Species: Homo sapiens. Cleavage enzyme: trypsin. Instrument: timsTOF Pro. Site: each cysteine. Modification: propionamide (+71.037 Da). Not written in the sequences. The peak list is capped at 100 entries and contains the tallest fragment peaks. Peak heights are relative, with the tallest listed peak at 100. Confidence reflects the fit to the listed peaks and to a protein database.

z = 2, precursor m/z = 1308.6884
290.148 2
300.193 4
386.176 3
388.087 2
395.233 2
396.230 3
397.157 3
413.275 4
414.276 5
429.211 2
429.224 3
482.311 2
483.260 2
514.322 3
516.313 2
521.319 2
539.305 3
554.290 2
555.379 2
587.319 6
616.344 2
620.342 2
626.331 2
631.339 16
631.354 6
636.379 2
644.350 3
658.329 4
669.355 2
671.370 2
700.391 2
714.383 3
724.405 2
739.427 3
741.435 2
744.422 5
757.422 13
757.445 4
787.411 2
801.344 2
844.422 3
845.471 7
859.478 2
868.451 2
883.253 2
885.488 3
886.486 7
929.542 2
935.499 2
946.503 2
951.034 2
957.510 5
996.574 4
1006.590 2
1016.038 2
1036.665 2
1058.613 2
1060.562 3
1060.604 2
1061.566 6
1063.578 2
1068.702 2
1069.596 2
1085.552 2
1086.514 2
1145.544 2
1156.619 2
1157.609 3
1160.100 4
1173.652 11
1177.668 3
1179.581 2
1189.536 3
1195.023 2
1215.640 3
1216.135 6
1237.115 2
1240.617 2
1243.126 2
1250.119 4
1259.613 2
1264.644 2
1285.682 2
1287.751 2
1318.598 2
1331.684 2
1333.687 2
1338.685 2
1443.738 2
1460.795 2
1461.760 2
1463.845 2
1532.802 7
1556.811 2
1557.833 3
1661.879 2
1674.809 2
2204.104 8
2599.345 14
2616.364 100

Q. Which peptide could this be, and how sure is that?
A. {"SVLLCGIEAQACILNTTLDLLDR": "99%"}

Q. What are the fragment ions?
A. 2616.364 [precursor]; 631.339 [y5]; 757.422 [b7]; 1173.652 [y10]; 2204.104 [y19]; 845.471 [y7]; 886.486 [b8]; 587.319 [b5]; 1216.135 [y21++ 13C]; 744.422 [y6]; 957.510 [b9]; 300.193 [b3]; 413.275 [b4]; 1060.562 [y9]; 739.427 [b7-H2O]; 1215.640 [y21++]; 644.350 [b6]; 946.503 [y8]; 290.148 [y2]; 1085.552 [b10]; 1156.619 [b11]; 616.344 [a6]; 868.451 [b8-H2O]; 1556.811 [b14]; 516.313 [y4]; 626.331 [b6-H2O]; 1460.795 [y12]; 1443.738 [b13]

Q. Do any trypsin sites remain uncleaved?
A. No missed sites.

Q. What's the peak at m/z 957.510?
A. At m/z 957.510: b9, corresponding to the first 9 residues (SVLLCGIEA), charge 1+.

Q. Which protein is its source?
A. Isochorismatase domain-containing protein 2 (ISOC2, Q96AB3), residues 103 to 125.